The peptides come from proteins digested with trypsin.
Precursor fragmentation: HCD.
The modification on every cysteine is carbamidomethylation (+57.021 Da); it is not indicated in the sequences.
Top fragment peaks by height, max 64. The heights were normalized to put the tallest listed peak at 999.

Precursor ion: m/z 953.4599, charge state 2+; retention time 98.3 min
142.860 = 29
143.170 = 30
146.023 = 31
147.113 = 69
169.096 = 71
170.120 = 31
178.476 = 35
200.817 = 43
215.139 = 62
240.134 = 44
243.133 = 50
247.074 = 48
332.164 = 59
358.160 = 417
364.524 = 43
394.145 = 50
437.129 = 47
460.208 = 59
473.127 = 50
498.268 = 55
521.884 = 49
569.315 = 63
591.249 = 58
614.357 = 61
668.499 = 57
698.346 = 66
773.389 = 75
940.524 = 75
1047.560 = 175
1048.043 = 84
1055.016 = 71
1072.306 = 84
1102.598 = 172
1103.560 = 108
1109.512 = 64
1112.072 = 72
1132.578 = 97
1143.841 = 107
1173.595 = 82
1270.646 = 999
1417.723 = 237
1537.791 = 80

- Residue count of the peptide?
  It contains 16 residues.

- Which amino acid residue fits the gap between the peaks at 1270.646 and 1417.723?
  The residue mass of phenylalanine (F) is 147.068, which matches the gap of 147.077.

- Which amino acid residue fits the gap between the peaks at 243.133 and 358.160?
  Observed 115.027, residue mass 115.027, matched to aspartate (D).

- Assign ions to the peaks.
  147.113 = y1+, 498.268 = y4+, 569.315 = y5+, 698.346 = y6+, 1173.595 = y10+, 1270.646 = y11+, 1417.723 = y12+, 243.133 = b2+, 358.160 = b3+, 215.139 = a2+, 169.096 = int PA, 247.074 = int DM, 394.145 = int DMF

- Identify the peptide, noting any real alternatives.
  LEDMFPAYLQEAFFGK - confident, 99%

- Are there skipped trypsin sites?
  Zero.

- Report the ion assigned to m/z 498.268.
  m/z 498.268 is assigned as y4+, that is, the last 4 residues (FFGK), charge 1+.

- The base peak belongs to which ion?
  m/z: 1270.646 | Ion: y11+ | Description: the last 11 residues (PAYLQEAFFGK), charge 1+

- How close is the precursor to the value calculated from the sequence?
  Calculated m/z: 953.4582; error: +1.8 ppm.